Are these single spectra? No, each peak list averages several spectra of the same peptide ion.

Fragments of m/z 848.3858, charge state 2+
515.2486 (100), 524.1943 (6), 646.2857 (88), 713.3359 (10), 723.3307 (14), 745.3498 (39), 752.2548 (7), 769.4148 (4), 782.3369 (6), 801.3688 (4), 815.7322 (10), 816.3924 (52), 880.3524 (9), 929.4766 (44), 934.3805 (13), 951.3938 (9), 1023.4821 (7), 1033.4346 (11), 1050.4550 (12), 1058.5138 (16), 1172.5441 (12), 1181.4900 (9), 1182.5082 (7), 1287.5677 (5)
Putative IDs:
1) SYASN[+0.9840]NELAVMPQDR - 0.95
Modifications: deamidation on N5; Calculated monoisotopic mass: 1694.7570 Da; Order not shown by the fragments: S1-Y2, A3-S4, P12-R15
Interpreted peaks: 515.25 = y4, 646.29 = y5, 745.35 = y6, 816.39 = y7, 929.48 = y8, 1058.51 = y9, 1172.54 = y10, 1287.57 = y11, 723.33 = y13^2, 524.19 = b5, 880.35 = b8, 951.39 = b9, 1050.46 = b10, 1181.49 = b11, 934.38 = b9-NH3, 1033.43 = b10-NH3, 1182.51 = b11 M+1

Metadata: Sampled organism(s): Zea mays. Ion dissociation was performed by CID.